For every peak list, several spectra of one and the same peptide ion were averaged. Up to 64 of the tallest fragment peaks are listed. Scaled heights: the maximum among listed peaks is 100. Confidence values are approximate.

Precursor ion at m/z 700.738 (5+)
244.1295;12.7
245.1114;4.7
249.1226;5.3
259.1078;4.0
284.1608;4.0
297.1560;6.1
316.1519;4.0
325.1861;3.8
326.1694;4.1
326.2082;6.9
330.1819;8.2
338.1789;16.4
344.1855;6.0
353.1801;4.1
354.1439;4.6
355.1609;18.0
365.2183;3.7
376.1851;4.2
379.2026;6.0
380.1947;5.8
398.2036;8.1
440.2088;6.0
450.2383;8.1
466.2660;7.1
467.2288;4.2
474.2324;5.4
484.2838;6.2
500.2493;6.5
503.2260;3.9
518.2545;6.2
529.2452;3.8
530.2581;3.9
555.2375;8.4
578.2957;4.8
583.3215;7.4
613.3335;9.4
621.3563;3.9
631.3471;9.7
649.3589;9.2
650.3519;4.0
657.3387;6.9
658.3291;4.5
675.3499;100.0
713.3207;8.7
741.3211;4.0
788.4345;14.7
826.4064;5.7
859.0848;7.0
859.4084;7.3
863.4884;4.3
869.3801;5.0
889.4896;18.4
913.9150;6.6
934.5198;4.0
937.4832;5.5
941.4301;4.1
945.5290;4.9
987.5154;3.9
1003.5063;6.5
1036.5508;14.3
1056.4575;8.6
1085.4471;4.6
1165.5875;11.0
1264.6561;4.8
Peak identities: y3 (379.2026) | y4 (450.2383) | y5 (578.2957) | y6 (675.3499) | y6 2+ (338.1789) | y7 (788.4345) | y8 (889.4896) | y9 (1036.5508) | y10 (1165.5875) | y11 (1264.6561) | b6 (649.3589) | b10 (1003.5063) | y6-H2O (657.3387) | y6-NH3 (658.3291) | b3-H2O (330.1819) | b5-H2O (518.2545) | b6-H2O (631.3471) | a6 (621.3563) | int. FT (249.1226) | int. PQA (297.1560) | int. SEV (316.1519) | int. PN(deam)L (326.1694) | int. PAAD (355.1609) | int. VEF (376.1851) | int. PQAT (398.2036) | int. PQATM (529.2452) | b6 isotope (650.3519)
Proposed peptide: FSLSTLPAADFPN(deam)LDDWQSEVEFTLPQATMK
Certainty: high, 90%
Modifications: deamidation on N13
Molecular formula: C159H235N35O52S
Calculated mass: 3498.6541 Da
Explained intensity: 59%
Cleavages seen: 11 of 30
From protein: Beta sliding clamp (dnaN, P0A988)
Protein positions: 106-136
Order taken from the database: F1-L6, P7-D10, F11-E20, T29-K31

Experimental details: The biological source of the sample is Escherichia coli. The data were collected using HCD fragmentation.